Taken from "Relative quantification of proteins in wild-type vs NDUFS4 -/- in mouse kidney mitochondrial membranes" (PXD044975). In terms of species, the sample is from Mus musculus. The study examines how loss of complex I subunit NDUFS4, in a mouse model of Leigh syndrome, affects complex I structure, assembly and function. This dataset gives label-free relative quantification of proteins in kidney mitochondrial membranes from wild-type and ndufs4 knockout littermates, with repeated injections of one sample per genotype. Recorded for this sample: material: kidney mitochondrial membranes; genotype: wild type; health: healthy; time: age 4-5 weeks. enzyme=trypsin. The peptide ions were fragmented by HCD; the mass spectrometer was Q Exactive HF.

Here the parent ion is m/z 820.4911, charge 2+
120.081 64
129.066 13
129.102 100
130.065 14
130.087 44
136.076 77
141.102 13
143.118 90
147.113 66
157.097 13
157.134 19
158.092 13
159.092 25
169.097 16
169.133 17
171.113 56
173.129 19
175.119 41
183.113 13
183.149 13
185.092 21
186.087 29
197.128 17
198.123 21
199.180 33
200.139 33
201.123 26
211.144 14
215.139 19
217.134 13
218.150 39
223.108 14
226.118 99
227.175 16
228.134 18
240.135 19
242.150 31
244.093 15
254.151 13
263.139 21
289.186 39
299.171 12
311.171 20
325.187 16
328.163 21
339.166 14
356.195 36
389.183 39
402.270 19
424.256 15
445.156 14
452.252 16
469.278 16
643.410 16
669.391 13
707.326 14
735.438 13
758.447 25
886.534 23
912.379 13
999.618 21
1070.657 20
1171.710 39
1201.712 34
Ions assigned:
| m/z | ion |
|---|---|
| 147.11 | y1 +K |
| 218.15 | y2 +A |
| 289.19 | y3 +A |
| 402.27 | y4 +L |
| 643.41 | y6 +QL |
| 758.45 | y7 +D |
| 886.53 | y8 +K |
| 999.62 | y9 +L |
| 1070.66 | y10 +A |
| 1171.71 | y11 +T |
| 735.44 | y14(2+) +ANI |
| 171.11 | b2 +GI |
| 242.15 | b3 +A |
| 356.20 | b4 +N |
| 469.28 | b5 +I |
| 129.10 | y1-18 |
| 130.09 | y1-17 |
| 200.14 | y2-18 |
| 201.12 | y2-17 |
| 339.17 | b4-17 |
| 452.25 | b5-17 |
| 143.12 | a2 |
| 299.17 | int(IAN) |
Putative peptide: GIANITALKDQLLAAK
Confidence: 0.99
PTMs: none | Formula: C73H130N20O22 | Error: +0.5 ppm | Matched intensity: 45% | Protein match: Spectrin alpha chain, non-erythrocytic 1 (Sptan1, P16546) | Location: 2032-2047 | Organism: Mus musculus | Termini: one end was not made by the enzyme